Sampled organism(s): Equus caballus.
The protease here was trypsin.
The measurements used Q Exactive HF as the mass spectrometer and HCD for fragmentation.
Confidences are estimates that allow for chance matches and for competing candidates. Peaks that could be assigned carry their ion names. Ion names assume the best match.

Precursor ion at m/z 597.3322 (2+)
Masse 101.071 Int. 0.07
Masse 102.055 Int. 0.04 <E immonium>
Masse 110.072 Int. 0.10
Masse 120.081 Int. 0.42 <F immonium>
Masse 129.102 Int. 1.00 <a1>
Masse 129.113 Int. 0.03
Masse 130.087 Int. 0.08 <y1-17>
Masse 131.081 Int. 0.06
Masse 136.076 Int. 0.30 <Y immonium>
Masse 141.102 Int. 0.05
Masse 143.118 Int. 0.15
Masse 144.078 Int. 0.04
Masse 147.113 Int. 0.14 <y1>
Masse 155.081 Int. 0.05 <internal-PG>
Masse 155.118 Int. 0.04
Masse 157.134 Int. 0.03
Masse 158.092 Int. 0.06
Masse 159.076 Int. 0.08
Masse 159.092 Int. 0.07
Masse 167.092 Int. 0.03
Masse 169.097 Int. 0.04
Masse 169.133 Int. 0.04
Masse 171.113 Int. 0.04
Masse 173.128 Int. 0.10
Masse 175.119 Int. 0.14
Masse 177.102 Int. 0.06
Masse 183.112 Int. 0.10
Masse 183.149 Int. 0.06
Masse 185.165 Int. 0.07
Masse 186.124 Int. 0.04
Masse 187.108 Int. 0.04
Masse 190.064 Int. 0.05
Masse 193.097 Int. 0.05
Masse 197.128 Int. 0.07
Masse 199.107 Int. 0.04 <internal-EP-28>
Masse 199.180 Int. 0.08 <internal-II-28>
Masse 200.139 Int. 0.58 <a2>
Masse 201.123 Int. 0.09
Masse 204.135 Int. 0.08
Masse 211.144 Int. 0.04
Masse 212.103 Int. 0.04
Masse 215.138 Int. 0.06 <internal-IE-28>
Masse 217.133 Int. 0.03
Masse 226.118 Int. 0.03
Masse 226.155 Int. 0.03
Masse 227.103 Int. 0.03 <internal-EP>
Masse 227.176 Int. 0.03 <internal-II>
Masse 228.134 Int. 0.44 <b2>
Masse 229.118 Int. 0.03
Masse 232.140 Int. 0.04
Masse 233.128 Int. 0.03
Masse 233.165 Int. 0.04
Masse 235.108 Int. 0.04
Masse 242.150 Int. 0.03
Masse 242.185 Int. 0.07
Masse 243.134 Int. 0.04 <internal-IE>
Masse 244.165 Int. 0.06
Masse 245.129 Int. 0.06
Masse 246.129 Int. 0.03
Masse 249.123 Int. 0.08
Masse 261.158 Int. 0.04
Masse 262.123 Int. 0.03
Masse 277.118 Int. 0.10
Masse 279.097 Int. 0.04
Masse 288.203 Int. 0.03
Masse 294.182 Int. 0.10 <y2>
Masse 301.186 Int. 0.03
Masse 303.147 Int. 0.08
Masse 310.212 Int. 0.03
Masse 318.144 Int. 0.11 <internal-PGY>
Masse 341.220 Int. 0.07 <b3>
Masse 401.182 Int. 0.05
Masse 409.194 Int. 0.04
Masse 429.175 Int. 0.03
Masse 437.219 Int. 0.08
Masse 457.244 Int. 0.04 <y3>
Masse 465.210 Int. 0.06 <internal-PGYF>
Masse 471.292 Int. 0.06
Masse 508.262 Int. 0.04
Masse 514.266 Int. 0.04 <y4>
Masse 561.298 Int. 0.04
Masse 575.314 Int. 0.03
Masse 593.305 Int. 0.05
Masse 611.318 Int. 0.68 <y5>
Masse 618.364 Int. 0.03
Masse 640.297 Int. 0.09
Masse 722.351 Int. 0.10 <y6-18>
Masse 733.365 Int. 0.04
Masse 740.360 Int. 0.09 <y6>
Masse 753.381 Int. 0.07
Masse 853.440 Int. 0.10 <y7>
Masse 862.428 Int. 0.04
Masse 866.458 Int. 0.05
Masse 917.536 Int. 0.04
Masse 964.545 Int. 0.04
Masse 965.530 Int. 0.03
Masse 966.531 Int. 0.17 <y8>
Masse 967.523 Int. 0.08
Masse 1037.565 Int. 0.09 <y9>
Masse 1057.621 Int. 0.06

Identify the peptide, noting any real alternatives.
(cam)-VAIIEPGYFK (0.85)